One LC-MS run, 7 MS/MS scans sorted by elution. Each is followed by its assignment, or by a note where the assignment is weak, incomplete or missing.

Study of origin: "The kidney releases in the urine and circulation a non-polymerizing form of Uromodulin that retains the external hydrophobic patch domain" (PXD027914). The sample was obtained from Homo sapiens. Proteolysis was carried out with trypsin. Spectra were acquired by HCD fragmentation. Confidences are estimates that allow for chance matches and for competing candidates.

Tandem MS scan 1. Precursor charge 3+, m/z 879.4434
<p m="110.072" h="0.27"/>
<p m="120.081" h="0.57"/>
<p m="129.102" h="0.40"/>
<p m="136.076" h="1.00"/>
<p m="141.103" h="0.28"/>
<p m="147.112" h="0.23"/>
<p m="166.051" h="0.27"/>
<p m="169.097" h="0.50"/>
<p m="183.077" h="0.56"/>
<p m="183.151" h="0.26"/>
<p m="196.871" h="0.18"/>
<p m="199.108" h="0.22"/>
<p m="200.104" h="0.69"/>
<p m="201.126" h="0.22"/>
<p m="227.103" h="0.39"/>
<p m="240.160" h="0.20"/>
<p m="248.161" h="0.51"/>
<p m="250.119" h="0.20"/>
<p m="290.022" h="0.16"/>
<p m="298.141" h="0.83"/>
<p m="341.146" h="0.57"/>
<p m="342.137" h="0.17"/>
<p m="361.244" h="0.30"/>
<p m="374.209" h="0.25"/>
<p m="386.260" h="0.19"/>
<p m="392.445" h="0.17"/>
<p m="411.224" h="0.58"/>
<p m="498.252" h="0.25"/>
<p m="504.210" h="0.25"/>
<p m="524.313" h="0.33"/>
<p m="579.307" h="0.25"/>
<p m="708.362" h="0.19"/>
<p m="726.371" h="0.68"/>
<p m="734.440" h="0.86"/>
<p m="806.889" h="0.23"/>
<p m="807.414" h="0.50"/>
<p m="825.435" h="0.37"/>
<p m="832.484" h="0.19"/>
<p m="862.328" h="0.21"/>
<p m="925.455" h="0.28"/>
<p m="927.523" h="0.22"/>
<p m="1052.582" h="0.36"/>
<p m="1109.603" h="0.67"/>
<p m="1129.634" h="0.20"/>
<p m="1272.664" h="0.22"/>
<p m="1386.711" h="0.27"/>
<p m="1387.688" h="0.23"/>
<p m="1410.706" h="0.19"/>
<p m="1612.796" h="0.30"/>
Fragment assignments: 147.112 y(1), 248.161 y(2), 361.244 y(3), 524.313 y(4), 734.440 y(6), 1052.582 y(9), 1109.603 y(10), 1272.664 y(11), 1386.711 y(12), 1612.796 y(14), 200.104 b(2), 925.455 b(9), 129.102 y(1)-18, 183.077 b(2)-17, 141.103 internal PA-28, 169.097 internal PA, 199.108 internal PE-28, 201.126 internal LS, 227.103 internal PE, 298.141 internal PAE, 341.146 internal PEN, 374.209 internal PLY, 411.224 internal PAEL, 504.210 internal PENY, 120.081 immonium F, 136.076 immonium Y
Possible sequences:
- AQPAELSVEVPENYGGNFPLYLTK 99%
Error: -3.3 ppm | Organism: Homo sapiens | Order not fixed by the main ion series: A1-Q2, P3-E9, P11-E12, G16-F18, P19-L20

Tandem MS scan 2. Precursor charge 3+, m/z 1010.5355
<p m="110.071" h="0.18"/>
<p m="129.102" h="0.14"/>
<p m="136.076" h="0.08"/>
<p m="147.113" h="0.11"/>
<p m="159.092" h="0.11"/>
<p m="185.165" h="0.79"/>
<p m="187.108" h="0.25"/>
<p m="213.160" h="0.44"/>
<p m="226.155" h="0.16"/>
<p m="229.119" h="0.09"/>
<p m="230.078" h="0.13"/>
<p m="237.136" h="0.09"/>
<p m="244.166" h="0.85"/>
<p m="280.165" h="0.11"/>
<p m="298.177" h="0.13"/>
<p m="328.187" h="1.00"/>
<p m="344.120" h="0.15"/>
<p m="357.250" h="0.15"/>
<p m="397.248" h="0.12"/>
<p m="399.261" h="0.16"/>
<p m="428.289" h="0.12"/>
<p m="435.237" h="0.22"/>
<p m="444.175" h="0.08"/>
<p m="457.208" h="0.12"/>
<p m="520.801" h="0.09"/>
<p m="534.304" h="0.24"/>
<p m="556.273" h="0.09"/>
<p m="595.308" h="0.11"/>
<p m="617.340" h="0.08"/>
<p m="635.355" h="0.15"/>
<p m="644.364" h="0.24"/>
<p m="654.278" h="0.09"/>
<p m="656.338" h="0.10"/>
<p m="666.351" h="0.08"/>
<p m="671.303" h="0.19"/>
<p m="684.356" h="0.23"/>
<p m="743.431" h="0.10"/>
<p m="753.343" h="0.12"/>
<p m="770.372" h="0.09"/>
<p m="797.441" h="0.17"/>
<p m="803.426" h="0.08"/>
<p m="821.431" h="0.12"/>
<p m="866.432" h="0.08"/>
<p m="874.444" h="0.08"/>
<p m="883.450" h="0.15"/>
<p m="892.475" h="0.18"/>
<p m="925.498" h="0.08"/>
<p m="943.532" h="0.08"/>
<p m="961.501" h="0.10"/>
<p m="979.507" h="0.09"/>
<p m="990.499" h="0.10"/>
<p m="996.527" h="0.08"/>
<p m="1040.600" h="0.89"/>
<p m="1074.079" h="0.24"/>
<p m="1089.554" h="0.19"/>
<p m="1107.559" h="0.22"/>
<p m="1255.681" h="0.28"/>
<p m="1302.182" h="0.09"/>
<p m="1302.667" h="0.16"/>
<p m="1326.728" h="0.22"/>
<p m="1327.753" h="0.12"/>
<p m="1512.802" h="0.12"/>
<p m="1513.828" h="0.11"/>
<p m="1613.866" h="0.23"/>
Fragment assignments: 147.113 y(1), 244.166 y(2), 357.250 y(3), 428.289 y(4), 644.364 y(6), 743.431 y(7), 943.532 y(9), 1040.600 y(10), 520.801 y(10)^2+, 1255.681 y(12), 1326.728 y(13), 1512.802 y(14), 1613.866 y(15), 925.498 y(17)^2+, 1074.079 y(20)^2+, 1302.182 y(24)^2+, 213.160 b(2), 328.187 b(3), 770.372 b(7), 883.450 b(8), 129.102 y(1)-18, 226.155 y(2)-18, 753.343 b(7)-17, 866.432 b(8)-17, 185.165 a(2), 187.108 internal VS, 229.119 internal LD, 230.078 internal ND, 237.136 internal HV, 280.165 internal IPS-18, 298.177 internal IPS, 344.120 internal NDN, 397.248 internal PSLV, 435.237 internal PSIH, 444.175 internal DVND, 457.208 internal NDNI, 534.304 internal PSIHV, 635.355 internal PSIHVT, 110.071 immonium H, 159.092 immonium W
Possible sequences:
- VLDVNDNIPSIHVTWASQPSLVSEALPK 99%
Error: -0.8 ppm | Organism: Homo sapiens | Order not fixed by the main ion series: V1-L2, N5-N7, P9-I11, H12-V13, S17-Q18, S20-L21, S23-E24

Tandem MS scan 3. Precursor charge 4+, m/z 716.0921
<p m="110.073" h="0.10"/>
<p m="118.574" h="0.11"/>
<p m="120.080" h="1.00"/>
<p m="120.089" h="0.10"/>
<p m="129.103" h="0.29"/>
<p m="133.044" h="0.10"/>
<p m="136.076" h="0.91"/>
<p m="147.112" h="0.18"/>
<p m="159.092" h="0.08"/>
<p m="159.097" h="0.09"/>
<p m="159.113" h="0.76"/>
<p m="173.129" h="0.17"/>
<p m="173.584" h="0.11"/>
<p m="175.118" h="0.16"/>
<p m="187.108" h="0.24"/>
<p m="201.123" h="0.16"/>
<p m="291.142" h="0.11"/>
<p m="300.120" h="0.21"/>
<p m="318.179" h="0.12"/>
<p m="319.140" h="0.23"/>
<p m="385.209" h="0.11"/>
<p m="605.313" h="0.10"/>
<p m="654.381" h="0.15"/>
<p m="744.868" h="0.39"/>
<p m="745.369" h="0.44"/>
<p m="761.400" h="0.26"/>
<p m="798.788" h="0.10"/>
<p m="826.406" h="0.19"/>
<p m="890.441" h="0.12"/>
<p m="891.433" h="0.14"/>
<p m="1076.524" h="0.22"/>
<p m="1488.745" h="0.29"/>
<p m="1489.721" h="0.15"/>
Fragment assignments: 147.112 y(1), 318.179 y(3), 761.400 y(6), 890.441 y(7), 1076.524 y(9), 1488.745 y(13), 744.868 y(13)^2+, 826.406 y(14)^2+, 187.108 b(2), 129.103 y(1)-18, 891.433 y(15)-17^2+, 159.113 a(2), 173.129 internal SL-28, 201.123 internal SL, 300.120 internal PSD, 319.140 internal NGF, 120.080 immonium F, 133.044 immonium C(cam), 136.076 immonium Y, 159.092 immonium W, 745.369 y(13)^2+ isotope
Possible sequences:
- SVSLTC[Carbamidomethyl]MINGFYPSDISVEWEKNGK 90%
Error: -0.7 ppm | Order not fixed by the main ion series: S1-V2, S3-F11, P13-I16, S17-V18, W20-K22, N23-G24

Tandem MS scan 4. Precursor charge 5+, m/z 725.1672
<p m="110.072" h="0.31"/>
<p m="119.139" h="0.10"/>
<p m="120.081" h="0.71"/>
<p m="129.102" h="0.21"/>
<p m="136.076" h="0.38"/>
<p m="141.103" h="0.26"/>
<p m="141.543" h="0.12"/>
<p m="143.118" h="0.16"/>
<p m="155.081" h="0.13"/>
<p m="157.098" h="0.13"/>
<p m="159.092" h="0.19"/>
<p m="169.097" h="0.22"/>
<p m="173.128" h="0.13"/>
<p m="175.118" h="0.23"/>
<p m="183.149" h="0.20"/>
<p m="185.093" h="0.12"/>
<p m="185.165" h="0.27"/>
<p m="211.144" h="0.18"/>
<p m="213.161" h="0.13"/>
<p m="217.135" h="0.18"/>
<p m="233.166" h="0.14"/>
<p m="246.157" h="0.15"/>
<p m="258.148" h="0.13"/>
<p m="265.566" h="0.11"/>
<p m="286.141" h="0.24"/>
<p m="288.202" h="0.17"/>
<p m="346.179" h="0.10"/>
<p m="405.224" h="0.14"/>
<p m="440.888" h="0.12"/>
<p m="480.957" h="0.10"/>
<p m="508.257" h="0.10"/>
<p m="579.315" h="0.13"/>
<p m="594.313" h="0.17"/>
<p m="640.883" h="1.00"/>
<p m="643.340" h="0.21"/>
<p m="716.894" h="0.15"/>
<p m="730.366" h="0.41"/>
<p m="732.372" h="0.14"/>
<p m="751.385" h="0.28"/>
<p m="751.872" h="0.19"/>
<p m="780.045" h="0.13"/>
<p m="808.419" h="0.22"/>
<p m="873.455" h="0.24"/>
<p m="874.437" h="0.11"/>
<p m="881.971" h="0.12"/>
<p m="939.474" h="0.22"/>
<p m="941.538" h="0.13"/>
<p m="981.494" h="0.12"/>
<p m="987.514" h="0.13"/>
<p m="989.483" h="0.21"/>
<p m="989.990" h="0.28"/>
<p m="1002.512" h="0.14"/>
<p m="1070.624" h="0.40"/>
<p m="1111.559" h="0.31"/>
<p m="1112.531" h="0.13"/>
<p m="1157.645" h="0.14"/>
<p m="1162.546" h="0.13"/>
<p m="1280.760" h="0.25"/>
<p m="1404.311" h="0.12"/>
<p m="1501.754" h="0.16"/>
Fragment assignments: 175.118 y(1), 288.202 y(2), 643.340 y(5), 730.366 y(6), 987.514 y(8), 579.315 y(10)^2+, 1501.754 y(13), 751.385 y(13)^2+, 989.483 y(17)^2+, 1111.559 y(19)^2+, 286.141 b(3), 873.455 b(17)^2+, 258.148 a(3), 346.179 internal PFT, 405.224 internal PGHI, 110.072 immonium H, 120.081 immonium F, 989.990 y(17)^2+ isotope
Possible sequences:
- DGIEPGHIPGTVNIPFTDFLSQEGLEKSPEEIR 90%
Error: -0.1 ppm | Organism: Homo sapiens | Order not fixed by the main ion series: D1-I3, E4-I14, P15-F16, D18-L20, S21-E23, G24-L25, E26-K27, P29-E31

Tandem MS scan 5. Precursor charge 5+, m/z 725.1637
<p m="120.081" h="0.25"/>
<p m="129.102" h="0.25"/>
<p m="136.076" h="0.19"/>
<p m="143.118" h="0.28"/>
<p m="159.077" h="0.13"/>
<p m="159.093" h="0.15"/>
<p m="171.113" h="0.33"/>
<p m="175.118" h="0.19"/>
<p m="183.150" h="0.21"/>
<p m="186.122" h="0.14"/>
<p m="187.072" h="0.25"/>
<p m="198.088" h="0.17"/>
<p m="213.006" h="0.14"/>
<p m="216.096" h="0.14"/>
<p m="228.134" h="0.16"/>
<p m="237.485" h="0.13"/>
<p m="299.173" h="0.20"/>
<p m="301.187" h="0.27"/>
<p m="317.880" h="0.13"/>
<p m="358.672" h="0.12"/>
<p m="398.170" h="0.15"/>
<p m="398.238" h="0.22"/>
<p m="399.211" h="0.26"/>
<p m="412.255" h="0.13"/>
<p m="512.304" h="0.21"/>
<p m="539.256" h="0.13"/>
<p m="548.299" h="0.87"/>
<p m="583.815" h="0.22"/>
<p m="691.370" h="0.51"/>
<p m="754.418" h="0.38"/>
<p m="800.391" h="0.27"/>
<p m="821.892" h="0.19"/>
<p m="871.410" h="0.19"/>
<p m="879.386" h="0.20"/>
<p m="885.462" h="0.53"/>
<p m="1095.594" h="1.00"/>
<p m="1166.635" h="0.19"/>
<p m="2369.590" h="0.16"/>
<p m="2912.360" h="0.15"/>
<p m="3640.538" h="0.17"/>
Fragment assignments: 175.118 y(1), 399.211 y(3), 512.304 y(4), 754.418 y(6), 885.462 y(7), 1095.594 y(9), 548.299 y(9)^2+, 1166.635 y(10), 583.815 y(10)^2+, 691.370 y(13)^2+, 171.113 b(2), 299.173 b(4), 398.238 b(5), 800.391 b(8), 871.410 b(17)^2+, 143.118 a(2), 159.077 internal AS, 187.072 internal AD, 198.088 internal GAS-18, 216.096 internal GAS, 228.134 internal AGV
Possible sequences:
- VAAGVLC[Carbamidomethyl]ELAQDKEAADAIDAEGASAPLMELLHSR 90%
Error: +0.2 ppm | Organism: Homo sapiens | Order not fixed by the main ion series: V1-A2, A3-G4, L6-E8, L9-D17, A18-E22, G23-S25, P27-L28, E30-L31, H33-S34

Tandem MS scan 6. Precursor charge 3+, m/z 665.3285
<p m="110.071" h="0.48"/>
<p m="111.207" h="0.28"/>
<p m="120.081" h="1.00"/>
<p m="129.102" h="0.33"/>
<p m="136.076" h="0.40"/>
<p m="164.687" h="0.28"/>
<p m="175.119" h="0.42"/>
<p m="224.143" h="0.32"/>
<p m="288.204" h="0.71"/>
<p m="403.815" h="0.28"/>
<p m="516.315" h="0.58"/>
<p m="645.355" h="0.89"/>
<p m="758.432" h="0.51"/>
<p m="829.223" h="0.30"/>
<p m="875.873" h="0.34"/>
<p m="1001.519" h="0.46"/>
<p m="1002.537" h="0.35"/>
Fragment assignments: 175.119 y(1), 288.204 y(2), 516.315 y(4), 645.355 y(5), 758.432 y(6), 1001.519 y(8), 120.081 immonium F
Possible sequences:
- ESFGGSSEIVDQLEVEIR 90%
Error: -0.2 ppm | Organism: Homo sapiens | Order not fixed by the main ion series: E1-V10, D11-Q12, V15-E16

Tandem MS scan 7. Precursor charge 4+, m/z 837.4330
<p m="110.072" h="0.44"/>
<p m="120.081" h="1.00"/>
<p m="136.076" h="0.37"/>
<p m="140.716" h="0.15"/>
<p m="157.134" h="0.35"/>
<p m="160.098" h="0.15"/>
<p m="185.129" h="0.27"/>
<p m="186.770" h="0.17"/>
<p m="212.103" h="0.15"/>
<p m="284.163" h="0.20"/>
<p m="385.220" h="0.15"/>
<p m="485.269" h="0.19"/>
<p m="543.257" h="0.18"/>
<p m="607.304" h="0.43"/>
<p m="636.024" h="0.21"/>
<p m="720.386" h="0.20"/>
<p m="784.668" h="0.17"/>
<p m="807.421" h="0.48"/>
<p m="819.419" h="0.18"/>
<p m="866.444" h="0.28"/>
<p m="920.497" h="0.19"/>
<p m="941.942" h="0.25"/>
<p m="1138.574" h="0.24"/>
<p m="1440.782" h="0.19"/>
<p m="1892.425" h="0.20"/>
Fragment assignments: 607.304 y(7), 720.386 y(8), 807.421 y(9), 920.497 y(10), 1138.574 y(12), 185.129 b(2), 485.269 b(6), 866.444 b(10)-18, 157.134 a(2), 120.081 immonium F
Possible sequences:
- ALASAAPSQSIFFSPVSISM[Oxidation]SLAM[Oxidation]LSLGAGSSTK 60%
- another sequence or form 40%